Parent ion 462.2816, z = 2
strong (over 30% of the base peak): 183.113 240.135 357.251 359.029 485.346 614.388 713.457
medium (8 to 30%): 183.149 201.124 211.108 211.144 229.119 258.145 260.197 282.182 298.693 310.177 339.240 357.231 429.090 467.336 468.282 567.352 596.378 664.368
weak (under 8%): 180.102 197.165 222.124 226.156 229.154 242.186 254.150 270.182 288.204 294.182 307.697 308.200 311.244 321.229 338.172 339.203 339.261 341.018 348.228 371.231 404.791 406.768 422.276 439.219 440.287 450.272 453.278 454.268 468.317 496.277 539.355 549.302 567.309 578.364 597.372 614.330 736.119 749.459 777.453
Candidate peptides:
  (-17.03)-QVVEKPIK (almost certain, 99%)
Modified residues: cyclisation to pyroglutamate on the N-terminus | Chemical formula: C43H74N10O12 | Calculated mass: 922.5488 Da | Intensity explained: 78% | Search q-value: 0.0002 | Source protein: Signal recognition particle protein (ffh, Q8KD87) | Order not fixed by the main ion series: none
Peak annotations: 183.113 a2, 183.149 int PI-CO, 201.124 int VE-CO, 211.108 b2, 211.144 int PI, 226.156 int KP, 229.119 int VE, 240.135 int EK-H2O, 242.186 y2-H2O, 258.145 int EK, 260.197 y2, 282.182 a3, 298.693 y5-H2O(2+), 307.697 y5(2+), 310.177 b3, 339.240 y3-H2O, 348.228 y6-H2O(2+), 357.231 y6(2+), 357.251 y3, 406.768 y7(2+), 439.219 b4, 453.278 precursor-H2O(2+), 454.268 int VEKP, 467.336 y4-H2O, 468.282 int EKPI, 468.317 y4-NH3, 485.346 y4, 549.302 b5-H2O, 567.309 b5, 596.378 y5-H2O, 614.388 y5, 664.368 b6, 713.457 y6, 749.459 a7, 777.453 b7

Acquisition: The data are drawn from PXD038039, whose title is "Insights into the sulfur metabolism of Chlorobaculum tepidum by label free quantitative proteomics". The sample analysed here came from Chlorobaculum tepidum TLS. Sample conditions: material: extracellular sulfur globules; time: 20 hours post incubation. The digest was prepared with trypsin. Fragmentation type: HCD.